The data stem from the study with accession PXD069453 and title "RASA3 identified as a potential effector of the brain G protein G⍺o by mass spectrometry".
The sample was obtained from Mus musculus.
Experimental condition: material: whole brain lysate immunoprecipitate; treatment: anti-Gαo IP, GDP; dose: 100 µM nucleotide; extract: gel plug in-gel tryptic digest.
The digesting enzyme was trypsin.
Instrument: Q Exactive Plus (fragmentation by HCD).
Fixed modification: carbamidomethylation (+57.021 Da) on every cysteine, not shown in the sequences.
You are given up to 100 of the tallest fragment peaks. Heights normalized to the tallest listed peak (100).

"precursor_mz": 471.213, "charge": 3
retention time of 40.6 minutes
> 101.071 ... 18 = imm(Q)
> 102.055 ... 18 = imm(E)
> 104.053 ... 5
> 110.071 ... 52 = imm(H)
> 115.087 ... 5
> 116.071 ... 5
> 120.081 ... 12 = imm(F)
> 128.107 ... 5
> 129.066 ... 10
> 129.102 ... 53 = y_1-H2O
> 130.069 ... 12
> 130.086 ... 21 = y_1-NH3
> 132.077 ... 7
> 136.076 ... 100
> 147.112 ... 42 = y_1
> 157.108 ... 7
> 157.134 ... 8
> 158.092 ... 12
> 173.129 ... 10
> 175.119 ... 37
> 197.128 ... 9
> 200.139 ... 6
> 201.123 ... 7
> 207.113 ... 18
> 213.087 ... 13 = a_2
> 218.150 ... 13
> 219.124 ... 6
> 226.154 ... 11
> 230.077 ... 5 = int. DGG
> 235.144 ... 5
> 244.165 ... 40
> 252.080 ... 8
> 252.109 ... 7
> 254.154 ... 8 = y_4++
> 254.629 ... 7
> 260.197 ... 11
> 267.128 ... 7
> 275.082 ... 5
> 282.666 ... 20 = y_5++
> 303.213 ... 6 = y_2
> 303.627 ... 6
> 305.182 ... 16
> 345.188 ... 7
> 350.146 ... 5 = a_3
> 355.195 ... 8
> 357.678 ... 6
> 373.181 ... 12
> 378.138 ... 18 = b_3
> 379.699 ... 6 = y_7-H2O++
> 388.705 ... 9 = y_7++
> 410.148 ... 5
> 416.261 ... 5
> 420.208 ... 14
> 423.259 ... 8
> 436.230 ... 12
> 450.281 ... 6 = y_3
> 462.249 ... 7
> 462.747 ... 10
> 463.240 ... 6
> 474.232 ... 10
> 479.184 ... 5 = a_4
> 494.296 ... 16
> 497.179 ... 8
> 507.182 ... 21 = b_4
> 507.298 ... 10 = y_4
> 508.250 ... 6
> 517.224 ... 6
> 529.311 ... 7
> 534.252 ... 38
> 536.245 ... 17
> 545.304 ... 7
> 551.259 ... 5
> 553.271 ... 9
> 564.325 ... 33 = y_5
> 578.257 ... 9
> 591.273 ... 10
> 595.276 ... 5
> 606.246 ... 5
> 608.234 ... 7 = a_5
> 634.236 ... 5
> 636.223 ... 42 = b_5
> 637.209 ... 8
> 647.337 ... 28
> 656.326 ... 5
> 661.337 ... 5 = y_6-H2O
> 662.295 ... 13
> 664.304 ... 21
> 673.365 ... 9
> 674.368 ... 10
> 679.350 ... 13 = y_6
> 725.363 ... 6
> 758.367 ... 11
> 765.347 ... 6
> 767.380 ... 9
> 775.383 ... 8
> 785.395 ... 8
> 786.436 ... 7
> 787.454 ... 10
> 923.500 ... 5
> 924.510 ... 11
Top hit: [-17.0265]-QEHEEPDGGFRK (99%)
Chemical formula: C60H86N18O22